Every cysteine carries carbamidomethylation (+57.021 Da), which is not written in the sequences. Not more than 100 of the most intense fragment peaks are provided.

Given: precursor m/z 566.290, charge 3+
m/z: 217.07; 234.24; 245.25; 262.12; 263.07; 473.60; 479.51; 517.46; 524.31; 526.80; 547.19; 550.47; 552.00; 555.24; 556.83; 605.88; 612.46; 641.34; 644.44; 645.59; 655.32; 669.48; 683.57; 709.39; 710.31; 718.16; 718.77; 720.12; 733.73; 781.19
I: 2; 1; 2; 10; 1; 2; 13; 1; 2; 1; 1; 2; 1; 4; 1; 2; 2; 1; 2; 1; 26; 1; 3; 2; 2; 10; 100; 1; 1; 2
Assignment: FLQDTIEEM[+15.9949]ALKN[+0.9840]K (0.45)
Measured neutral mass: 1695.848 Da
Peak labels:
655.32	y11++
479.51	y12+++ or b8-H2O++
262.12	y2
718.16	b12++ or b6
245.25	y2-NH3

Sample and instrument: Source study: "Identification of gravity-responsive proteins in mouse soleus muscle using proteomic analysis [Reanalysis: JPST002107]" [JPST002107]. Source species: Mus musculus. The peptides result from digestion with trypsin. How were the spectra acquired? On LTQ Orbitrap Elite, using CID. Expect fragment mass errors of up to 0.5 m/z.